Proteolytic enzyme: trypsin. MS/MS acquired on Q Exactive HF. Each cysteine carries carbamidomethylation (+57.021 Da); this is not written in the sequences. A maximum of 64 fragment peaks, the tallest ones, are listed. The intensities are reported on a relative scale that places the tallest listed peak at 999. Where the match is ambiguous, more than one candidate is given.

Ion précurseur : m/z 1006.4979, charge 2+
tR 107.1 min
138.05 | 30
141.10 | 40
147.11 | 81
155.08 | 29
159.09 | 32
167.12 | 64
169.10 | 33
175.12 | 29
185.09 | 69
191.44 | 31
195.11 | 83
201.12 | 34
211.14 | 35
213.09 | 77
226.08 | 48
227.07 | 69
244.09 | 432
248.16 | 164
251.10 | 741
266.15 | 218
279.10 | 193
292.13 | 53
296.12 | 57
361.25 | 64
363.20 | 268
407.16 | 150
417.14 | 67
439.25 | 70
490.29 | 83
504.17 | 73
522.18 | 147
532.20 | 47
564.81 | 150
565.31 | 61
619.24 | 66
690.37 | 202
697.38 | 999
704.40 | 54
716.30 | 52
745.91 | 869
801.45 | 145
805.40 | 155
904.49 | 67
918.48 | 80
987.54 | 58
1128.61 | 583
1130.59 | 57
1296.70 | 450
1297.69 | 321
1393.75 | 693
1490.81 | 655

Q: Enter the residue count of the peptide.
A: The peptide has 18 residues.

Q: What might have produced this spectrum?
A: DYQDPPPAPLIDAEELTK
How sure: 0.99

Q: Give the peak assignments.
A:
y1+ 147.11
y2+ 248.16
y3+ 361.25
y4+ 490.29
y6+ 690.37
y7+ 805.40
y8+ 918.48
y10+ 1128.61
y10++ 564.81
y12+ 1296.70
y13+ 1393.75
y13++ 697.38
y14+ 1490.81
y14++ 745.91
b2+ 279.10
b3+ 407.16
b4+ 522.18
b5+ 619.24
b4-H2O+ 504.17
a2+ 251.10
internal PA-CO 141.10
internal PP-CO 167.12
internal PA 169.10
internal DP-CO 185.09
internal PP 195.11
internal PL 211.14
internal DP 213.09
internal QD 244.09
internal PPA 266.15
internal YQ 292.13
internal PPPA 363.20
internal PLID 439.25

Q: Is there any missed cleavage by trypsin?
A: No missed cleavages.

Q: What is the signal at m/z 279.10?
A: The peak at m/z 279.10 is b2+: the first 2 residues (DY), charge 1+.